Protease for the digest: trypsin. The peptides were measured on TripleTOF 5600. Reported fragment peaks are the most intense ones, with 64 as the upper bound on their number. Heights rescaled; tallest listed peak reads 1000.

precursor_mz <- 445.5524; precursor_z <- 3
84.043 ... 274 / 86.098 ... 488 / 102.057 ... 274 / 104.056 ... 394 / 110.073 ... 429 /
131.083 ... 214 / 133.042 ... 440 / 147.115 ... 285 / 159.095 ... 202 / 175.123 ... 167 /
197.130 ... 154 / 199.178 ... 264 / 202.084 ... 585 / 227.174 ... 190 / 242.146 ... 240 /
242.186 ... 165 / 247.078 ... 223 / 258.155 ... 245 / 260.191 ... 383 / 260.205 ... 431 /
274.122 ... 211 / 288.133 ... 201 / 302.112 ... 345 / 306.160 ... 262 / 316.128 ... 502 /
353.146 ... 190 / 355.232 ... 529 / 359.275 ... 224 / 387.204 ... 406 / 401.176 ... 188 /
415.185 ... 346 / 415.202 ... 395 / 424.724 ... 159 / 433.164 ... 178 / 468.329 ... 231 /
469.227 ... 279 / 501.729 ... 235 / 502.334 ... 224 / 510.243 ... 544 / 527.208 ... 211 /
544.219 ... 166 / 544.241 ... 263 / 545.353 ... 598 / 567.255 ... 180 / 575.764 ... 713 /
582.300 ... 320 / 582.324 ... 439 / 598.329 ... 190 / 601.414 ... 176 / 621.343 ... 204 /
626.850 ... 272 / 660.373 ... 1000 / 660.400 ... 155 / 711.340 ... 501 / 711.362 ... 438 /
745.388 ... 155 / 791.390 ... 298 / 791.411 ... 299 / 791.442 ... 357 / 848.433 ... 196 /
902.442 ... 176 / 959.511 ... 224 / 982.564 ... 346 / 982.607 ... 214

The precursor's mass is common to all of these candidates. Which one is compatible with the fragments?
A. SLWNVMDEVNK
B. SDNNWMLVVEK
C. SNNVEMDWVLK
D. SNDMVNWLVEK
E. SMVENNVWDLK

Answer C: SNNVEMDWVLK. b and y ions with a match: 3 for A, 1 for B, 8 for C, 2 for D and 2 for E.

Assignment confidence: very strong, 99%
Peak annotations: 660.373: y5+, 545.353: y4+, 202.084: b2+, 316.128: b3+, 86.098: imm. L/I, 387.204: y6-H2O++, 415.202: b4+, 104.056: imm. M, 791.411: y6+, 147.115: y1+, 102.057: imm. E, 544.241: b5+, 359.275: y3+, 527.208: b5-NH3+, 159.095: imm. W, 288.133: a3+, 902.442: y7-H2O+